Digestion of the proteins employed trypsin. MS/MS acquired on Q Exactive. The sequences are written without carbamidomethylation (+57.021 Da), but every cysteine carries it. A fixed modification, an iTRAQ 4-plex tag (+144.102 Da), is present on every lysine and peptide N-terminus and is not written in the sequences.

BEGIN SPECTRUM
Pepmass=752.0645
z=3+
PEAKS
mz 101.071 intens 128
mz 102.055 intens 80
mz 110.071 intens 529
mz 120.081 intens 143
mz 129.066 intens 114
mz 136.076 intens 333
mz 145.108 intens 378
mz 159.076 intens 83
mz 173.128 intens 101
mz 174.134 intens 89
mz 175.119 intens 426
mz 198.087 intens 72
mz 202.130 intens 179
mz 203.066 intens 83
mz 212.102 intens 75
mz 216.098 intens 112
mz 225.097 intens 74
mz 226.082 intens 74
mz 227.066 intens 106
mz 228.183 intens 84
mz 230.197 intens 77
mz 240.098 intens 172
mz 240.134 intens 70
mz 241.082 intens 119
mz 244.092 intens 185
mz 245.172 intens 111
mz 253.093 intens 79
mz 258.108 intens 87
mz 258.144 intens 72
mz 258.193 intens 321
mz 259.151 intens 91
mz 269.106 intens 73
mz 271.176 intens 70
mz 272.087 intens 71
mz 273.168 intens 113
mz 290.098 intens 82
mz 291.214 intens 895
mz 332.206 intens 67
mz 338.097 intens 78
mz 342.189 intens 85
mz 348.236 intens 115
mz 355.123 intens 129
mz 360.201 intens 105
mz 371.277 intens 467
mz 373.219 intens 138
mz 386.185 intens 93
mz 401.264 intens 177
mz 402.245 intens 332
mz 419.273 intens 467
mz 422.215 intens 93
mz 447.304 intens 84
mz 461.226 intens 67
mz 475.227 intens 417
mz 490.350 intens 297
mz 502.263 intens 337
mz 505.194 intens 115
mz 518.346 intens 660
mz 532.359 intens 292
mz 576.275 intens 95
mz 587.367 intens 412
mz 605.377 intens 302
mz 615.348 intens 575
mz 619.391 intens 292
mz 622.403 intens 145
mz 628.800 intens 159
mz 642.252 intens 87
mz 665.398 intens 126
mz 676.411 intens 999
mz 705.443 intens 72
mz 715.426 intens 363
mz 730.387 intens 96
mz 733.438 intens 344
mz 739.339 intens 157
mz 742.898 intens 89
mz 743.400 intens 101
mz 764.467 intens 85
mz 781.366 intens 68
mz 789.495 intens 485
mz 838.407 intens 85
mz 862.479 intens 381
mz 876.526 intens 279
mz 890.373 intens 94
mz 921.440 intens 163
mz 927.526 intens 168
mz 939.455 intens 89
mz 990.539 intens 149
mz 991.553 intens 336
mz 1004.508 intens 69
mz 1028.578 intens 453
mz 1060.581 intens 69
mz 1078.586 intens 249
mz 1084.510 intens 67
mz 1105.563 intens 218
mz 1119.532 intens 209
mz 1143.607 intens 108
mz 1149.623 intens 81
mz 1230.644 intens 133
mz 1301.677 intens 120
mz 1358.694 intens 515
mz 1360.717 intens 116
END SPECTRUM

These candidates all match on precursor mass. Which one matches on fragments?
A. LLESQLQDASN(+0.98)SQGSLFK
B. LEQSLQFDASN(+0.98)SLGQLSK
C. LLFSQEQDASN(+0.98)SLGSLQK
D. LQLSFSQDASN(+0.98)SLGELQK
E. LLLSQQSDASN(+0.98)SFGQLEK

Which one? C, LLFSQEQDASN(+0.98)SLGSLQK. Totals of matched b and y ions: 3 for A, 11 for B, 18 for C, 5 for D and 3 for E.

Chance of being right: 99%
Matched peaks:
291.214,y1
419.273,y2
532.359,y3
619.391,y4
676.411,y5
789.495,y6
876.526,y7
991.553,y8
1078.586,y9
1149.623,y10
258.193,b1
371.277,b2
518.346,b3
605.377,b4
733.438,b5
862.479,b6
990.539,b7
1105.563,b8
401.264,y2-H2O
402.245,y2-NH3
1060.581,y9-H2O
587.367,b4-H2O
715.426,b5-H2O
230.197,a1
490.350,a3
705.443,a5
159.076,internal AS
198.087,internal SQ-H2O
203.066,internal SN(+0.98)
216.098,internal SQ
240.098,internal QE-H2O
240.134,internal SLG-H2O
244.092,internal QD
258.108,internal QE
258.144,internal SLG
272.087,internal SN(+0.98)S-H2O
290.098,internal SN(+0.98)S
101.071,immonium Q
102.055,immonium E
120.081,immonium F
145.108,tag ion